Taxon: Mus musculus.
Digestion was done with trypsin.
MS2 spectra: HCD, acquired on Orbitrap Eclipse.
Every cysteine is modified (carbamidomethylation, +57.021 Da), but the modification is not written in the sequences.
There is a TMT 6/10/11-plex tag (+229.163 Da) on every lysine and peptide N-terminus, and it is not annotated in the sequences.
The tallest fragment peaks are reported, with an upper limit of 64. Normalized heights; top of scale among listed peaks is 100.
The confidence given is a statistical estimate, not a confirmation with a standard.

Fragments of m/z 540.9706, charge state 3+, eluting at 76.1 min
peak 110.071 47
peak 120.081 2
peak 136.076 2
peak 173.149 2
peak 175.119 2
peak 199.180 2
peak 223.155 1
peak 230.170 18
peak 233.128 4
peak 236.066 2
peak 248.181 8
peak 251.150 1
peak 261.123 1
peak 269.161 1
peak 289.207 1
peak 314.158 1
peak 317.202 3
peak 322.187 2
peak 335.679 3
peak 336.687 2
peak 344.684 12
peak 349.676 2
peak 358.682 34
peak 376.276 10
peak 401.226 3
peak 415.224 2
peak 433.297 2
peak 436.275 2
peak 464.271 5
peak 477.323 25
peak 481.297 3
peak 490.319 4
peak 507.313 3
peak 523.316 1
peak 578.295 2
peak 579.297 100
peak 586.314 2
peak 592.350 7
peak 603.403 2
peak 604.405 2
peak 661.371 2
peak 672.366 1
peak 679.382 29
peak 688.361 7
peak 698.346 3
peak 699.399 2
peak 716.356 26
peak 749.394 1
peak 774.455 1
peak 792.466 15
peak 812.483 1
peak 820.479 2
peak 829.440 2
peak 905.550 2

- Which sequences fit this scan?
  1. SFDHLISDTK - 0.99

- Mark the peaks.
  110.07 [imm H], 120.08 [imm F], 223.16 [internal-HL-CO], 230.17 [cleaved tag], 251.15 [internal-HL], 289.21 [a1+], 317.20 [b1+], 349.68 [b4-H2O++], 358.68 [b4++], 376.28 [y1+], 415.22 [b5++], 436.28 [a2+], 464.27 [b2+], 477.32 [y2+], 579.30 [b3+], 592.35 [y3+], 661.37 [y4-H2O+], 679.38 [y4+], 688.36 [a4+], 698.35 [b4-H2O+], 716.36 [b4+], 774.46 [y5-H2O+], 792.47 [y5+], 829.44 [b5+], 905.55 [y6+]

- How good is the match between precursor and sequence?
  The theoretical m/z is 540.9714, which gives an error of -1.5 ppm.

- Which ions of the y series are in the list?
  y1, y2, y3, y4, y5 and y6.